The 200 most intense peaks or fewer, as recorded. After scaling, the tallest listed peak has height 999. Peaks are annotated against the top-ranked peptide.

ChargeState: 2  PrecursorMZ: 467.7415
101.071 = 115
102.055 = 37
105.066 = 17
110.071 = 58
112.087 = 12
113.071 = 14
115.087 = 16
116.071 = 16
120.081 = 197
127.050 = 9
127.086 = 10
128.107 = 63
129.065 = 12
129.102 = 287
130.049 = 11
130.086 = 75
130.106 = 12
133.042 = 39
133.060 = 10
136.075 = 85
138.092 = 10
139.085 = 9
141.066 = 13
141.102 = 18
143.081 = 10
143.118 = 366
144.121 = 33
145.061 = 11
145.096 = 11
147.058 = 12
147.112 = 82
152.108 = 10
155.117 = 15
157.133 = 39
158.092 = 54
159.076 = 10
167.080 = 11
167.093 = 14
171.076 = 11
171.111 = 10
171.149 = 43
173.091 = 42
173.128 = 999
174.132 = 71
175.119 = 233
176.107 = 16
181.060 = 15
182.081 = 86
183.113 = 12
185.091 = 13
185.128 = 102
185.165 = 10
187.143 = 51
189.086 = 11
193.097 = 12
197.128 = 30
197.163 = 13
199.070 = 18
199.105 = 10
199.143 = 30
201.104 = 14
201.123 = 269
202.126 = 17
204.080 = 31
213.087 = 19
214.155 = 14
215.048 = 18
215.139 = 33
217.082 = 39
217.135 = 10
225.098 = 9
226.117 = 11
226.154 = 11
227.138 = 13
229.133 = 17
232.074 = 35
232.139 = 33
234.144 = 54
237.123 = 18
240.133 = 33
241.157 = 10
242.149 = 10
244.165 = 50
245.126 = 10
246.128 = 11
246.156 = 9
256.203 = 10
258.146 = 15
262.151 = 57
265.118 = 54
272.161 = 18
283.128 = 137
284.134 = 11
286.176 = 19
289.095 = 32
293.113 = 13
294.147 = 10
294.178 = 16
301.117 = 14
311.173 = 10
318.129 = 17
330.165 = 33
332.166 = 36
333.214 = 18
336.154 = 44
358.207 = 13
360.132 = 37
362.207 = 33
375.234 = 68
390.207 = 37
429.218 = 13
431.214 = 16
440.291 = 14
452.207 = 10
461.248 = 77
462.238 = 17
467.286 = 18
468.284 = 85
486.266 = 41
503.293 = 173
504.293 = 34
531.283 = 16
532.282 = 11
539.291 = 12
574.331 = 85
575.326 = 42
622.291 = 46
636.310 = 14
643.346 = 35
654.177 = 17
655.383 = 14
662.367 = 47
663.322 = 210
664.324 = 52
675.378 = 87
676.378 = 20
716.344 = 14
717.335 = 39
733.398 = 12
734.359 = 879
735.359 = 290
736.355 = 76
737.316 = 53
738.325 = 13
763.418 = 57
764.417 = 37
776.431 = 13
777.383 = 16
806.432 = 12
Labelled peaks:
ion	m/z
a2	173.13
y6	734.36
y6 13C	735.36
b2	201.12
y1	175.12
y5	663.32
y4	503.29
Q immonium	101.07
int. IA	185.13
y6 13C2	736.36
a2 13C	174.13
y3	375.23
y2	262.15
y1-NH3	158.09
y5 13C	664.32
a3	244.17
y4-NH3	486.27
int. IA-CO	157.13
C(cam) immonium	133.04
y6-NH3	717.34
int. AC(+57.02)Q	360.13
y5++	332.17
int. AC(+57.02)	232.07
y4 13C	504.29
int. C(+57.02)Q	289.10
int. AC(+57.02)-CO	204.08
b3	272.16
b2 13C	202.13
y6-H2O	716.34
int. QL-CO	214.16
y3-NH3	358.21
b2-H2O	183.11
R-NH3 immonium	112.09
int. QL	242.15
y2-NH3	245.13
Best candidate: SIAC(+57.02)QLSR
Estimated probability: 99%
Modifications: carbamidomethylation on C4
Theoretical neutral mass: 933.4702 Da
Precursor mass error: -1.9 ppm
Matched intensity: 53%
Protein: Probable arginine--tRNA ligase, mitochondrial (Rars2, Q3U186)
Taxon: Mus musculus
Neutral mass: 933.468 Da
Order not shown by the fragments: S1-I2

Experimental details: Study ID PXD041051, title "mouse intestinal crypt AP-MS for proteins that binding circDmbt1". Sample: Mus musculus. Conditions of this sample: material: intestinal crypt protein extract; treatment: circDmbt1 RNA probe pull-down; extract: biotin RNA probe pull-down eluate. The proteins had been digested by trypsin. Measured on Q Exactive (HCD).